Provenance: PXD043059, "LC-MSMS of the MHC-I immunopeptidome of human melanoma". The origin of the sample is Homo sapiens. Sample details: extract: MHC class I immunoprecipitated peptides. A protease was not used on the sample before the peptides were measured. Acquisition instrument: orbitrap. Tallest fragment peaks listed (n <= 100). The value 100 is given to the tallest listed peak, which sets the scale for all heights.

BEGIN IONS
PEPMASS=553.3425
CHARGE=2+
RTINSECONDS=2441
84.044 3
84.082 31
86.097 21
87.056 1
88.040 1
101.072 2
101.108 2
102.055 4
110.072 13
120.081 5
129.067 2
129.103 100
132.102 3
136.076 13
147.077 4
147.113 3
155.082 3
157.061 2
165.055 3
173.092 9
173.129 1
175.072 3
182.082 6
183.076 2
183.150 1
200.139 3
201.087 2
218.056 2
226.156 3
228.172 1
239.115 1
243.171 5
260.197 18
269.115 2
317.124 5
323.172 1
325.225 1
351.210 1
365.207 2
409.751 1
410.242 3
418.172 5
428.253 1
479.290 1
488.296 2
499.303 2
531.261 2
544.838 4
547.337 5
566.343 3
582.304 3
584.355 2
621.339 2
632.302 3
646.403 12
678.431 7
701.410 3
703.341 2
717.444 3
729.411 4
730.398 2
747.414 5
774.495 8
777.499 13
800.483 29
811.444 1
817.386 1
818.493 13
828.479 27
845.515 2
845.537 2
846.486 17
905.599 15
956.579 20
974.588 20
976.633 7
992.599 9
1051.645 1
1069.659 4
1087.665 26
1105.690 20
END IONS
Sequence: EAKVRYVKL (confidence 99%)
Elemental formula: C51H88N14O13
Mass error: +4.4 ppm
Cleavages seen: 8 of 8
Source protein: Talin-1 (TLN1, Q9Y490)
Residues: 293-301
Taxon: Homo sapiens
Observed mass: 1104.670 Da
Stretches of unproven order: none
Identified fragments:
84.044 → imm. E-H2O
84.082 → imm. K-NH3
86.097 → imm. L/I
101.108 → imm. K
102.055 → a1
132.102 → y1
136.076 → imm. Y
173.092 → a2
183.076 → b2-H2O
201.087 → b2
243.171 → y2-NH3
260.197 → y2
365.207 → b6-H2O^2
410.242 → b4-H2O
428.253 → b4
547.337 → KVRY internal
566.343 → b5-H2O
584.355 → b5
678.431 → y5
729.411 → b6-H2O
730.398 → b6-NH3
747.414 → b6
777.499 → y6
818.493 → a7
828.479 → b7-H2O
846.486 → b7
905.599 → y7
956.579 → b8-H2O
974.588 → b8
976.633 → y8